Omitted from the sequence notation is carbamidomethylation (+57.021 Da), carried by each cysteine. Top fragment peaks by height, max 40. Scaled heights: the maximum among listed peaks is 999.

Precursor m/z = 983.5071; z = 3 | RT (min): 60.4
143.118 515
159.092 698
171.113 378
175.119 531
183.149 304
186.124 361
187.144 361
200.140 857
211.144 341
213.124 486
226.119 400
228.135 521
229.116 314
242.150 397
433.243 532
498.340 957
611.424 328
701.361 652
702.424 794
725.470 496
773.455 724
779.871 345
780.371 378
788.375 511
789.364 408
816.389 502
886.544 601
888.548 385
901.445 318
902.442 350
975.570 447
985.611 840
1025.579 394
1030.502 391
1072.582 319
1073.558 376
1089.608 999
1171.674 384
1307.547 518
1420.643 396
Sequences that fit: {"YSDTHLVFNDDIQGTASVVLAGLVSAQK": "90%"}
Modified residues: none | Calculated monoisotopic mass: 2947.4927 Da | Precursor error: +2.3 ppm
Marked peaks: 433.243: y4; 702.424: y7; 773.455: y8; 886.544: y9; 985.611: y10; 816.389: b7; 1307.547: b11; 1420.643: b12; 242.150: internal-LAG

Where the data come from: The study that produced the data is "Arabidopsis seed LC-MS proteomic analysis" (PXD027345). Material from Arabidopsis thaliana was analysed. Freeze-dried seeds extracted in Tris/sucrose/KCl/MgCl2 buffer with cycloheximide and chloramphenicol; chloroform/methanol precipitation; tryptic digest; Oasis HLB SPE cleanup; nanoAcquity 2-D UPLC coupled to Q Exactive HF. Experimental condition: strain: Columbia-0; material: germinating seeds; genotype: wild type; extract: total protein, chloroform/methanol precipitation, tryptic digest. Protease for the digest: trypsin. Note that the data were acquired on Q Exactive HF with HCD fragmentation.